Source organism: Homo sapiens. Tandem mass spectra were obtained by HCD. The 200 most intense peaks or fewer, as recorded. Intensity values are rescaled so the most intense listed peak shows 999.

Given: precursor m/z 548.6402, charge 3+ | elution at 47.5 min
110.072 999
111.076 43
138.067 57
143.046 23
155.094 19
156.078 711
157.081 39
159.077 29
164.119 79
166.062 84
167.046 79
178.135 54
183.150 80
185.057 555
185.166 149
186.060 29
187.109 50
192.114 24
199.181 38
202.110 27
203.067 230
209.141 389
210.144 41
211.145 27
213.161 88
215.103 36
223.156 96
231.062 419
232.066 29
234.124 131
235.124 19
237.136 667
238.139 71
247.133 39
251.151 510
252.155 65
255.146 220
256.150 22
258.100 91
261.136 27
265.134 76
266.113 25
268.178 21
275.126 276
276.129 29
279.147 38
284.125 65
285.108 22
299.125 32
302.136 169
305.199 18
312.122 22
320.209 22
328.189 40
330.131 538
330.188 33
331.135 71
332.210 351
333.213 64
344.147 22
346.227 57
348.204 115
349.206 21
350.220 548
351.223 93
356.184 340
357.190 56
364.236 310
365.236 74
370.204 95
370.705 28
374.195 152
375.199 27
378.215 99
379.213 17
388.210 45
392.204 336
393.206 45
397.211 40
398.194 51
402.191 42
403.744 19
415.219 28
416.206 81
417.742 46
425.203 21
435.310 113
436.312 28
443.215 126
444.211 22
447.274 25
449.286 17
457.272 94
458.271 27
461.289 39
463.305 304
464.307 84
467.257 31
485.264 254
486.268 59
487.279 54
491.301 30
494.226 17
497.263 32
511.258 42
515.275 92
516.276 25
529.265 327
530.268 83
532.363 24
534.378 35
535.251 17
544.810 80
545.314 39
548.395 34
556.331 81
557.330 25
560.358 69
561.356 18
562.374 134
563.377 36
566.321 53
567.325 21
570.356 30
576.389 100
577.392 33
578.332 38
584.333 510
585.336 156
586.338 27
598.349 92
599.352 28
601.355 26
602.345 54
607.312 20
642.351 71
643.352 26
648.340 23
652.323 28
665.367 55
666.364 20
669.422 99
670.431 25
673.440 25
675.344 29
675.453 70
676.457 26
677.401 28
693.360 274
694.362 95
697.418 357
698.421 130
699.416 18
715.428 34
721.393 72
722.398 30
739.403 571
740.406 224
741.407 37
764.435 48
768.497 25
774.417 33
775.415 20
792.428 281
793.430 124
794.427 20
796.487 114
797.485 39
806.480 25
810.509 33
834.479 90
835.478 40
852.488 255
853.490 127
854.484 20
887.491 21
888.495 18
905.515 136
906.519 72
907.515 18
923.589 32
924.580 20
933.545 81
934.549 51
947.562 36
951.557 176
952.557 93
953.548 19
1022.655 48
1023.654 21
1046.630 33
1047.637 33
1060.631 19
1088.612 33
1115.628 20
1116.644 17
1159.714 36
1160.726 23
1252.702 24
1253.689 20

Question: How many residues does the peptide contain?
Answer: Residues: 14.

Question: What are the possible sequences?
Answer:
  DDVILHVLPLHHVH, 99%

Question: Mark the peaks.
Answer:
110.072,Imm-H
111.076,Imm-H isotope
138.067,y1-H2O
156.078,y1
157.081,y1 isotope
203.067,a2
231.062,b2
232.066,b2 isotope
237.136,y2-H2O
238.139,y2-H2O isotope
255.146,y2
256.150,y2 isotope
265.134,y4++
302.136,a3
312.122,b3-H2O
328.189,int(DVI)
330.131,b3
331.135,b3 isotope
348.204,int(PLH)
349.206,int(PLH) isotope
350.220,int(LHV)
351.223,int(LHV) isotope
364.236,int(ILH)
365.236,int(ILH) isotope
370.204,y6++
370.705,y6++ isotope
374.195,y3-H2O
375.199,y3-H2O isotope
388.210,int(LHH)
392.204,y3
393.206,y3 isotope
415.219,a4
425.203,b4-H2O
443.215,b4
447.274,int(HVLP)
461.289,int(LPLH)
463.305,int(VILH)
464.307,int(VILH) isotope
485.264,int(PLHH)
486.268,int(PLHH) isotope
487.279,int(LHHV)
511.258,y4-H2O
529.265,y4
530.268,y4 isotope
544.810,y9++
545.314,y9++ isotope
584.333,int(PLHHV)
585.336,int(PLHHV) isotope
586.338,int(PLHHV) 2nd isotope
601.355,y10++
642.351,y5
643.352,y5 isotope
665.367,a6
675.344,b6-H2O
693.360,b6
694.362,b6 isotope
739.403,y6
740.406,y6 isotope
741.407,y6 2nd isotope
764.435,a7
774.417,b7-H2O
775.415,b7-H2O isotope
792.428,b7
793.430,b7 isotope
794.427,b7 2nd isotope
852.488,y7
853.490,y7 isotope
905.515,b8
906.519,b8 isotope
907.515,b8 2nd isotope
951.557,y8
952.557,y8 isotope
1088.612,y9
1252.702,b11